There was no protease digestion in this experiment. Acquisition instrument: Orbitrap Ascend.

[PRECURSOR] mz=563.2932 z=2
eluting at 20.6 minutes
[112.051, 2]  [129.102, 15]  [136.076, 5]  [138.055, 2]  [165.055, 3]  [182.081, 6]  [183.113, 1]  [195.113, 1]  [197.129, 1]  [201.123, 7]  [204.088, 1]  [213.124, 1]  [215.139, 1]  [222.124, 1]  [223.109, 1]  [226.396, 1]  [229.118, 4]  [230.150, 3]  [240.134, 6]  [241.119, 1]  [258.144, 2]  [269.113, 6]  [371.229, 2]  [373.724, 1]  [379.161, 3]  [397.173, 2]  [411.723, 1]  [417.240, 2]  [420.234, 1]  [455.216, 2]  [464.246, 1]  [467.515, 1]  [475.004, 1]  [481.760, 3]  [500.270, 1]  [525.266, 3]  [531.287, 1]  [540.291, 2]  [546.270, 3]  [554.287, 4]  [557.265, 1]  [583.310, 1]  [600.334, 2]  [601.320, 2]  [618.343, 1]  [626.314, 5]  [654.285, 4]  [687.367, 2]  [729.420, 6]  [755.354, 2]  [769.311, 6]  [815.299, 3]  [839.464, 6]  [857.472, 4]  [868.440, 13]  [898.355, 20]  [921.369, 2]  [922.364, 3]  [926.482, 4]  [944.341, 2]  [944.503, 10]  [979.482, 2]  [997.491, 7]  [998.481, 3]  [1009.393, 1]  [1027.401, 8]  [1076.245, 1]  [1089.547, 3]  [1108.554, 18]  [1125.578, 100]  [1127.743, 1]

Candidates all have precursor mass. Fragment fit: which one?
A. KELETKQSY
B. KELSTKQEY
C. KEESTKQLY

KELETKQSY, choice A. Compare the matched b and y ions: 15 for A, 7 for B and 5 for C.

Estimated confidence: 0.99
Assigned peaks: {"182.081": "y1", "269.113": "y2", "397.173": "y3", "525.266": "y4", "626.314": "y5", "755.354": "y6", "868.440": "y7", "997.491": "y8", "258.144": "b2", "371.229": "b3", "500.270": "b4", "601.320": "b5", "729.420": "b6", "857.472": "b7", "944.503": "b8", "379.161": "y3-18", "240.134": "b2-18", "241.119": "b2-17", "583.310": "b5-18", "839.464": "b7-18", "420.234": "b7-18^2", "464.246": "b8-17^2", "230.150": "a2", "554.287": "precursor-18^2", "1125.578": "precursor", "136.076": "imm Y"}
Likely also present: VEEDSNRDY, 2+, precursor 563.74. Ions: b2 229.118, y5 654.285, y6 769.311, y7 898.355, y8 1027.401